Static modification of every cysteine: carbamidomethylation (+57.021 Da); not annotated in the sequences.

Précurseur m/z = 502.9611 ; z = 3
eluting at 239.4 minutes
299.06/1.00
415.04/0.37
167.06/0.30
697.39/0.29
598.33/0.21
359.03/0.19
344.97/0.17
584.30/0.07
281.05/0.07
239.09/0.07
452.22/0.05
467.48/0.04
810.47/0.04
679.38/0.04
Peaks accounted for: {"598.33": "y6", "584.30": "b5", "697.39": "b6 +L", "810.47": "b7 +L", "679.38": "b6-H2O"}
Ranked matches:
  [+27.9949]-KGLEQLLVGGSHLK (confidence 35%)
  something unlisted (confidence 65%)

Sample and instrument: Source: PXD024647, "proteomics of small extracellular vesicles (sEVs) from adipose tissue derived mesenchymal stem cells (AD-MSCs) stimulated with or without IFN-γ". This one is from Homo sapiens. Conditions of this sample: strain: adipose tissue-derived mesenchymal stem cells (passage 4); material: small extracellular vesicles from culture supernatant; treatment: none (control); medium: serum-free advanced DMEM with GlutaMAX; time: 48 h conditioning; extract: ultracentrifugation-enriched small extracellular vesicles, tryptic digest. Cleavage enzyme: trypsin. MS instrument: Q Exactive HF.